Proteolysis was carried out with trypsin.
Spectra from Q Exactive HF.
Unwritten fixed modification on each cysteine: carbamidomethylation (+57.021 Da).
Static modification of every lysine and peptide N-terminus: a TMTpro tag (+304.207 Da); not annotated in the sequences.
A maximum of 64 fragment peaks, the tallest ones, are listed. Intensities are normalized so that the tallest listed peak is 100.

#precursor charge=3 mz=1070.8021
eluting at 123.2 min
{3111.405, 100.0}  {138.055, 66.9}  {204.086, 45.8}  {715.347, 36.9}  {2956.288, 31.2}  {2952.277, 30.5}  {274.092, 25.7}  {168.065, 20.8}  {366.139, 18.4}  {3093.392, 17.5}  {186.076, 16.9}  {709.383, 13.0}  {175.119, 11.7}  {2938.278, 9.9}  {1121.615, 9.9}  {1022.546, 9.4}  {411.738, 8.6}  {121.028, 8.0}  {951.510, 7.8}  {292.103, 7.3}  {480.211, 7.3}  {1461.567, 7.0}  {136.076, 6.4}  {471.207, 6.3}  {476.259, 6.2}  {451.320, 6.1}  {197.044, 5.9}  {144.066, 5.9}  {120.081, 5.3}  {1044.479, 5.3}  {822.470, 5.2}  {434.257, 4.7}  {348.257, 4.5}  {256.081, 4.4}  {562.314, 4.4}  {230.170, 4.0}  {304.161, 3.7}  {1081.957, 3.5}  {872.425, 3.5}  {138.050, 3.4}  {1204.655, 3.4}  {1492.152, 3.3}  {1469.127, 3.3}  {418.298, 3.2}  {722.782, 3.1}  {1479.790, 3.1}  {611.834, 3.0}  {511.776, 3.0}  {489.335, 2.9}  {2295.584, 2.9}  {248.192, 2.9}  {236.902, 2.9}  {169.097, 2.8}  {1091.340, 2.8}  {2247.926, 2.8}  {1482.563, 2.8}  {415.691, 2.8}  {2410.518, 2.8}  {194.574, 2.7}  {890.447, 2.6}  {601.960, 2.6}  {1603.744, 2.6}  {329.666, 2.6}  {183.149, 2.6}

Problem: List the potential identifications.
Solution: EQFLEAVTVSAGDEEEDEDGS[Phospho]REER, probability 0.99

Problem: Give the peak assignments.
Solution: 120.081 (Imm-F); 175.119 (y1); 304.161 (y2); 329.666 (y5-H3PO4++); 415.691 (y7-H3PO4++); 434.257 (b1); 480.211 (y8-H3PO4++); 562.314 (b2); 709.383 (b3); 715.347 (y6-H3PO4); 822.470 (b4); 951.510 (b5); 1022.546 (b6); 1121.615 (b7); 1204.655 (b8-H2O); 1461.567 (y12-H3PO4); 1479.790 (b11); 2938.278 (b24-H3PO4)

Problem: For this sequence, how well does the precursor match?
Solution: Calc. m/z 1070.8021, error 0.0 ppm.

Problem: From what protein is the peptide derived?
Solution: Sodium/calcium exchanger 2 (Slc8a2, P48768), residues 693 to 717.